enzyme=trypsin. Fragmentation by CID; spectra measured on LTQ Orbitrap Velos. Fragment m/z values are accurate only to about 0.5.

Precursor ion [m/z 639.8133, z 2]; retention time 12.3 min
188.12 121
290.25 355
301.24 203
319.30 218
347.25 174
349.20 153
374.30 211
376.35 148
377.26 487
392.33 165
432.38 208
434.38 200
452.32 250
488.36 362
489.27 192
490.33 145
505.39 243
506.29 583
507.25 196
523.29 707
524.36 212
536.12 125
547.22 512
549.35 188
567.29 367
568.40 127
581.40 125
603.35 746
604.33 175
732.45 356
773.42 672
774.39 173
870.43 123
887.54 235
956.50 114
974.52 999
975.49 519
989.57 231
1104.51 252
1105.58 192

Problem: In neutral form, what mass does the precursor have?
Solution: Taking the proton mass 1.00728 off the m/z and then multiplying by 2 gives 1277.612 Da.

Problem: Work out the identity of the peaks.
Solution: 290.25 -> y2 +DR, 547.22 -> y5 +GAE, 773.42 -> y7 +PE, 887.54 -> y8 +N, 392.33 -> b1 +[iTRAQ8plex]-S, 506.29 -> b2 +N, 603.35 -> b3 +P, 732.45 -> b4 +E, 989.57 -> b7 +GAE, 1104.51 -> b8 +D, 870.43 -> y8-17, 488.36 -> b2-18, 507.25 -> b2 13C, 604.33 -> b3 13C, 774.39 -> y7 13C, 1105.58 -> b8 13C

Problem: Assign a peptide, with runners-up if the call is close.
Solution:
- [iTRAQ8plex]-SNPEGAEDR	0.99